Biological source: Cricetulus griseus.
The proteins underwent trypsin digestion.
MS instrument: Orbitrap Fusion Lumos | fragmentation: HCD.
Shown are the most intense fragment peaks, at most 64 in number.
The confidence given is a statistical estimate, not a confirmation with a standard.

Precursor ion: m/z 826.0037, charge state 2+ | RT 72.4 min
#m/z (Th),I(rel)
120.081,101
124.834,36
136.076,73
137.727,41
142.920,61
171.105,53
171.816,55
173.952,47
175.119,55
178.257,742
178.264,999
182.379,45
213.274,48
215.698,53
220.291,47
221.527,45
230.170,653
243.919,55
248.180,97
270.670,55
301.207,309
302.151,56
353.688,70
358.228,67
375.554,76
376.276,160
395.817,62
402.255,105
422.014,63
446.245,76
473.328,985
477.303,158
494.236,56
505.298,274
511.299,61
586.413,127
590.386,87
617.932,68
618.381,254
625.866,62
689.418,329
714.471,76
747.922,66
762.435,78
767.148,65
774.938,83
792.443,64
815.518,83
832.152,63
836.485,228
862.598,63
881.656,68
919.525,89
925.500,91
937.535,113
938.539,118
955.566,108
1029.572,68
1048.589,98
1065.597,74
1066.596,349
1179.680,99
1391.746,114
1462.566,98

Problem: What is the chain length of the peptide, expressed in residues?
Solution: Residues: 11.

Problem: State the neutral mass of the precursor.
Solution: Computed: 1649.993 Da. Method: (m/z − 1.00728) × 2.

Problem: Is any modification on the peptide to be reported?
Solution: Yes, specifically a TMT 6/10/11-plex tag on the N-terminus and a TMT 6/10/11-plex tag on K11.

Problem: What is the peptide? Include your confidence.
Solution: (tmt)-AGFLAFTQLPK(tmt)
P(correct): 99%

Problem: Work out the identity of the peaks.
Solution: {"y1 +K(tmt)": 376.276, "y2 +P": 473.328, "y3 +L": 586.413, "y4 +Q": 714.471, "y5 +T": 815.518, "b1 +(tmt)-A": 301.207, "b2 +G": 358.228, "b3 +F": 505.298, "b4 +L": 618.381, "b5 +A": 689.418, "b6 +F": 836.485, "b7 +T": 937.535, "b8 +Q": 1065.597, "b7-H2O": 919.525, "a3": 477.303, "a4": 590.386, "immonium F": 120.081, "tag ion": 230.170, "b7 13C": 938.539}

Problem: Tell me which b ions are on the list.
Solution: b1, b2, b3, b4, b5, b6, b7 and b8.

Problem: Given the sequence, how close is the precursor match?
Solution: Theoretical m/z 826.0028; mass error +1.1 ppm.

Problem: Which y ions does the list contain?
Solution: y1, y2, y3, y4 and y5.

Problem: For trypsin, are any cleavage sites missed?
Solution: The peptide contains none.